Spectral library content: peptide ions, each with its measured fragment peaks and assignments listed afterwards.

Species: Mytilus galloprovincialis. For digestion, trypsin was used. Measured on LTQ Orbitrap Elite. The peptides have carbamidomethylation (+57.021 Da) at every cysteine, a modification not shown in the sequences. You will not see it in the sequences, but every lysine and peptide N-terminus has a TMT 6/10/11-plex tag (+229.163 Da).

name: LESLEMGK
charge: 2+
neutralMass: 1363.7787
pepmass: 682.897
{110.072, 0.032}
{120.081, 0.130}
{122.027, 0.021}
{122.167, 0.020}
{144.875, 0.021}
{152.983, 0.023}
{158.121, 0.020}
{163.009, 0.023}
{164.867, 0.023}
{173.151, 0.021}
{175.119, 0.095}
{179.840, 0.021}
{186.770, 0.021}
{188.160, 0.080}
{210.328, 0.022}
{218.881, 0.022}
{230.170, 0.563} [whole tag]
{233.802, 0.022}
{248.956, 0.032}
{253.242, 0.639}
{255.261, 0.731}
{259.262, 0.032}
{259.275, 1.000}
{315.259, 0.109} [a1]
{330.166, 0.031} [internal-ESL]
{333.956, 0.026}
{337.096, 0.026}
{343.255, 0.056} [b1]
{343.332, 0.024}
{345.224, 0.030}
{362.058, 0.030}
{362.654, 0.036}
{376.276, 0.079} [y1]
{394.973, 0.026}
{398.656, 0.025}
{409.476, 0.029}
{432.125, 0.024}
{433.298, 0.142} [y2]
{472.296, 0.205} [b2]
{526.132, 0.031}
{540.400, 0.029}
{559.328, 0.159} [b3]
{564.338, 0.174} [y3]
{606.010, 0.037}
{606.317, 0.031}
{635.575, 0.033}
{644.418, 0.076} [a4]
{672.415, 0.109} [b4]
{693.380, 0.182} [y4]
{773.461, 0.056} [a5]
{801.455, 0.297} [b5]
{806.466, 0.072} [y5]
{811.981, 0.036}
{893.492, 0.089} [y6]
{932.497, 0.085} [b6]
{1022.531, 0.150} [y7]
{1087.133, 0.038}
{1148.742, 0.041}
{1187.324, 0.049}
{1189.648, 0.082}
{1206.659, 0.206}
{1207.661, 0.646}
{1209.679, 0.157}
{1326.024, 0.043}
How sure: high, 99%

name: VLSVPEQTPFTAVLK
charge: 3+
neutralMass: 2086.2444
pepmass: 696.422
{105.372, 0.102}
{108.653, 0.099}
{113.729, 0.101}
{115.798, 0.134}
{116.420, 0.108}
{136.263, 0.121}
{148.362, 0.112}
{171.202, 0.119}
{174.890, 0.120}
{194.949, 0.158}
{196.903, 0.122}
{216.863, 0.125}
{230.170, 0.245} [whole tag]
{260.553, 0.140}
{261.268, 0.294}
{282.146, 0.138}
{329.240, 0.248} [b1]
{329.770, 0.134}
{331.763, 0.131}
{360.333, 0.128}
{362.183, 0.132}
{376.274, 0.146} [y1]
{385.575, 0.129}
{399.491, 0.128}
{413.911, 0.147}
{417.045, 0.156}
{420.632, 0.140}
{440.234, 0.157}
{460.761, 0.151}
{489.359, 0.459} [y2]
{498.551, 0.152}
{517.448, 0.149}
{529.354, 0.386} [b3]
{529.655, 0.146}
{561.839, 0.144}
{588.426, 0.269} [y3]
{592.406, 0.155}
{594.365, 0.160}
{610.413, 0.160} [b4-H2O]
{628.422, 1.000} [b4]
{751.905, 0.233}
{760.509, 0.264} [y5]
{800.307, 0.231}
{809.970, 0.203}
{816.406, 0.207}
{825.322, 0.198}
{838.879, 0.178}
{839.467, 0.309}
{1004.628, 0.382} [y7]
{1035.871, 0.245}
{1039.075, 0.269}
{1269.239, 0.215}
{1278.892, 0.241}
{1306.944, 0.282}
{1363.107, 0.303}
{1536.654, 0.256}
{1545.409, 0.218}
{1569.602, 0.229}
{1609.489, 0.258}
{1629.280, 0.277}
{1729.436, 0.280}
{1772.959, 0.400}
{1879.473, 0.296}
{1879.768, 0.295}
How sure: high, 99%

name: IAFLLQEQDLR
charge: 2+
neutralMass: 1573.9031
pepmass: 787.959
{101.071, 0.050} [immonium Q]
{105.167, 0.044}
{158.130, 0.044}
{175.119, 0.183} [y1]
{186.503, 0.044}
{188.160, 0.063}
{194.946, 0.050}
{209.388, 0.056}
{214.413, 0.053}
{219.112, 0.069}
{230.170, 0.679} [whole tag]
{231.282, 0.044}
{233.713, 0.047}
{253.242, 0.607}
{254.911, 0.044}
{257.255, 0.390}
{258.108, 0.051}
{259.275, 0.729}
{271.176, 0.094} [y2-NH3]
{276.807, 0.059}
{287.852, 0.046}
{288.203, 0.585} [y2]
{293.886, 0.044}
{315.259, 0.169} [a1]
{326.566, 0.052}
{332.198, 0.045} [internal-AFL]
{343.255, 0.239} [b1]
{386.202, 0.057} [y3-NH3]
{414.291, 0.162} [b2]
{452.378, 0.062}
{473.328, 0.087}
{493.546, 0.055}
{503.311, 0.050}
{504.535, 0.055}
{531.288, 0.065} [y4]
{561.360, 0.358} [b3]
{645.826, 0.062}
{646.450, 0.064} [a4]
{674.445, 0.364} [b4]
{726.943, 0.079}
{850.009, 0.063}
{868.565, 0.068}
{901.471, 0.121} [y7]
{902.191, 0.064}
{915.586, 0.079} [b6]
{1014.548, 0.149} [y8]
{1044.619, 0.088} [b7]
{1052.892, 0.084}
{1161.614, 0.109} [y9]
{1162.628, 0.131}
{1195.531, 0.102}
{1232.662, 0.593} [y10]
{1280.344, 0.084}
{1287.707, 0.107} [b9]
{1345.724, 0.098}
{1346.744, 0.172}
{1352.766, 0.081}
{1409.110, 0.088}
{1410.403, 0.086}
{1416.784, 0.262}
{1417.785, 1.000}
{1420.777, 0.336}
{1467.296, 0.087}
{1561.075, 0.091}
How sure: high, 99%

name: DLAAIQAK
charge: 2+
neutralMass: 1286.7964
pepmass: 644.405
{173.149, 0.019}
{186.153, 0.014}
{188.159, 0.071}
{230.170, 0.663} [whole tag]
{253.241, 0.540}
{255.248, 0.038}
{255.261, 0.639}
{259.274, 1.000}
{273.212, 0.030}
{315.259, 0.162}
{343.254, 0.213}
{345.197, 0.121} [b1]
{349.305, 0.028}
{351.311, 0.047}
{365.239, 0.034}
{376.275, 0.091} [y1]
{393.233, 0.031}
{402.291, 0.034}
{412.274, 0.019}
{430.286, 0.269} [a2]
{433.297, 0.076}
{447.312, 0.053} [y2]
{458.280, 0.061} [b2]
{480.264, 0.017}
{489.357, 0.013}
{501.323, 0.013} [a3]
{501.358, 0.091}
{511.343, 0.026}
{528.372, 0.016}
{529.317, 0.118} [b3]
{529.354, 0.145}
{546.380, 0.086}
{551.331, 0.015}
{556.402, 0.024}
{572.396, 0.216}
{575.371, 0.071} [y3]
{581.313, 0.030}
{600.354, 0.168} [b4]
{609.308, 0.079}
{626.369, 0.015}
{677.423, 0.030}
{685.443, 0.025} [a5]
{688.455, 0.047} [y4]
{712.350, 0.018}
{713.438, 0.080} [b5]
{740.346, 0.075}
{759.492, 0.040} [y5]
{825.436, 0.013}
{830.529, 0.038} [y6]
{841.497, 0.045} [b6]
{853.429, 0.028}
{893.497, 0.044}
{928.463, 0.017}
{943.608, 0.025} [y7]
{1056.555, 0.020}
{1110.566, 0.014}
{1127.591, 0.024}
{1128.584, 0.113}
{1129.678, 0.014}
{1130.574, 0.048}
{1130.673, 0.051}
{1131.595, 0.026}
{1131.693, 0.065}
{1133.694, 0.031}
How sure: high, 99%

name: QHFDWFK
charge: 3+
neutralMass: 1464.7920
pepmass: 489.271
{110.071, 0.457} [immonium H]
{120.081, 1.000} [immonium F]
{132.081, 0.034}
{133.876, 0.020}
{159.092, 0.468} [immonium W]
{170.060, 0.055}
{175.156, 0.050}
{188.159, 0.033}
{217.098, 0.020}
{230.170, 0.404} [whole tag]
{234.150, 0.020}
{247.196, 0.050}
{248.181, 0.028}
{253.242, 0.368}
{257.254, 0.436}
{259.261, 0.025}
{259.274, 0.635}
{274.118, 0.072} [internal-DW-CO]
{302.112, 0.021} [internal-DW]
{330.233, 0.242} [a1]
{351.312, 0.058}
{357.227, 0.022}
{358.228, 0.777} [b1]
{376.276, 0.640} [y1]
{379.196, 0.041} [b4++]
{382.151, 0.020}
{400.161, 0.031} [internal-HFD]
{400.983, 0.032}
{411.685, 0.022}
{418.994, 0.067}
{426.506, 0.020}
{451.298, 0.022}
{466.288, 0.026}
{467.292, 0.269} [a2]
{478.261, 0.030} [b2-NH3]
{486.375, 0.026}
{494.284, 0.029}
{495.287, 0.693} [b2]
{523.343, 0.704} [y2]
{537.790, 0.023}
{550.984, 0.021}
{616.320, 0.021}
{616.368, 0.022}
{625.101, 0.022}
{635.218, 0.022}
{642.354, 0.028} [b3]
{659.384, 0.025}
{699.070, 0.023}
{709.422, 0.275} [y3]
{757.382, 0.344} [b4]
{806.440, 0.026} [y4-H2O]
{820.013, 0.031}
{824.449, 0.240} [y4]
{911.255, 0.025}
{960.464, 0.028}
{971.525, 0.038} [y5]
{1028.710, 0.029}
{1028.893, 0.028}
{1208.818, 0.029}
{1227.063, 0.029}
{1328.651, 0.030}
{1353.615, 0.035}
{1449.752, 0.033}
{1460.275, 0.030}
How sure: high, 99%

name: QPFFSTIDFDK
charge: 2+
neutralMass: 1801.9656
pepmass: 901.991
{120.081, 0.094} [immonium F]
{125.746, 0.059}
{144.326, 0.061}
{147.101, 0.065}
{150.381, 0.067}
{168.121, 0.063}
{173.150, 0.089}
{176.160, 0.090}
{178.013, 0.059}
{178.958, 0.060}
{199.108, 0.064}
{217.134, 0.065}
{217.776, 0.060}
{230.170, 0.881} [whole tag]
{232.866, 0.066}
{239.347, 0.061}
{247.198, 0.100}
{253.241, 0.818}
{255.191, 0.076}
{255.261, 0.807}
{257.268, 0.087}
{259.275, 0.893}
{261.269, 1.000}
{269.123, 0.080}
{276.423, 0.076}
{330.234, 0.549} [a1]
{347.698, 0.088}
{354.325, 0.068}
{358.229, 0.495} [b1]
{372.540, 0.084}
{375.272, 0.066}
{376.276, 0.272} [y1]
{389.729, 0.078}
{400.346, 0.079}
{480.619, 0.071}
{483.694, 0.076}
{491.303, 0.076} [y2]
{497.420, 0.075}
{499.372, 0.084}
{543.335, 0.079}
{573.558, 0.078}
{574.306, 0.126}
{576.855, 0.124}
{579.011, 0.089}
{602.346, 0.083} [b3]
{632.993, 0.082}
{638.373, 0.156} [y3]
{663.445, 0.089}
{684.958, 0.101}
{753.395, 0.182} [y4]
{808.707, 0.088}
{820.515, 0.096}
{836.445, 0.142} [b5]
{925.631, 0.095}
{937.498, 0.157} [b6]
{1028.514, 0.115}
{1055.554, 0.115}
{1165.608, 0.163} [b8]
{1426.704, 0.125}
{1443.025, 0.228}
{1445.758, 0.196} [y10]
{1475.727, 0.115}
{1492.033, 0.147}
{1519.311, 0.116}
How sure: high, 99%